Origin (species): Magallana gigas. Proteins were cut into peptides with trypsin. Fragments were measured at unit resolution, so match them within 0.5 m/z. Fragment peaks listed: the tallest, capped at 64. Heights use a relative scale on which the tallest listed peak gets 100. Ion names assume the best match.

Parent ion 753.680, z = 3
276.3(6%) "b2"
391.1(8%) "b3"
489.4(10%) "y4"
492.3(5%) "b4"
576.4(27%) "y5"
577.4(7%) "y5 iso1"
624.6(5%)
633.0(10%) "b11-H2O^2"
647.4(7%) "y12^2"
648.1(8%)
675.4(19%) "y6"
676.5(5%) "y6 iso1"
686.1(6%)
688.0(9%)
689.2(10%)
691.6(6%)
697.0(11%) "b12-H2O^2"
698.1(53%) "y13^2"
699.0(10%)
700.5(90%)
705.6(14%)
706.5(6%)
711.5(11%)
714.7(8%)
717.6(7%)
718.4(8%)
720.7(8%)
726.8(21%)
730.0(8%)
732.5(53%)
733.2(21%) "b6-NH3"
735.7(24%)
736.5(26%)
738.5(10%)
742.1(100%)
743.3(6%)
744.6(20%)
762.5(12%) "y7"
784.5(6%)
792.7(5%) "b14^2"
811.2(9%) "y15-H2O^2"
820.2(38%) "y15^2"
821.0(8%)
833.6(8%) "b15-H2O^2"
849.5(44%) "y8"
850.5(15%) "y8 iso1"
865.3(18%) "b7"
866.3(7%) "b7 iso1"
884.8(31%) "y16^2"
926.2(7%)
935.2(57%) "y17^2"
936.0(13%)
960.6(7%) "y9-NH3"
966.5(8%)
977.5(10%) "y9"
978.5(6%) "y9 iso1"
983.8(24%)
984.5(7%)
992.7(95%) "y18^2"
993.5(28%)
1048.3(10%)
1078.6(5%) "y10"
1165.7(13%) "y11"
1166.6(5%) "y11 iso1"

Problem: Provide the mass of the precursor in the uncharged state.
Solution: The m/z less the proton mass (1.00728), all multiplied by 3, is 2258.018 Da.

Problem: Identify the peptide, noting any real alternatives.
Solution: M(ox)QDTEEDTKSTQSSVSTIQK
Reliability: 0.99